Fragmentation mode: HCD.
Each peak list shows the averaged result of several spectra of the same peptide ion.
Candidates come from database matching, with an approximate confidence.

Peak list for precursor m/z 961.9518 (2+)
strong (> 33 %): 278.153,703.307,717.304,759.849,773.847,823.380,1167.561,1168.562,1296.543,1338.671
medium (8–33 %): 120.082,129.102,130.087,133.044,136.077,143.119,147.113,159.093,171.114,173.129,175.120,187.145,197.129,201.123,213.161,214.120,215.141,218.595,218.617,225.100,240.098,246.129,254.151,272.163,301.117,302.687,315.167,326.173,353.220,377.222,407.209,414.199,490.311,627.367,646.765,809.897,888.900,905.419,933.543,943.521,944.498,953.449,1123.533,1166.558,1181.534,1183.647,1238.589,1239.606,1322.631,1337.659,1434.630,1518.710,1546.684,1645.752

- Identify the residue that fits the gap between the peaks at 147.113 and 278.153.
  The gap equals 131.040 and corresponds to methionine (M), which has a residue mass of 131.040.

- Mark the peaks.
  147.113 (y1); 278.153 (y2); 377.222 (y3); 490.311 (y4); 627.367 (y5); 1123.533 (y9); 1322.631 (y11); 905.419 (y15 2+); 215.141 (b2); 1296.543 (b11); 717.304 (b12 2+); 1546.684 (b13); 773.847 (b13 2+); 1645.752 (b14); 823.380 (b14 2+); 888.900 (b15 2+); 129.102 (y1-H2O); 130.087 (y1-NH3); 1434.630 (y12-NH3); 197.129 (b2-H2O); 326.173 (b3-H2O); 187.145 (a2); 1518.710 (a13); 953.449 (p-NH3 2+); 213.161 (internal-LV)

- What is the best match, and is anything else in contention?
  ITEQEAQEMVDHLVMK with a sodium ion in place of a proton (+21.982 Da); the site is not settled, probability 99%

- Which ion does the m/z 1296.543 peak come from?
  The ion b11 accounts for m/z 1296.543: the first 11 residues (ITEQEAQEMVD), charge 1+.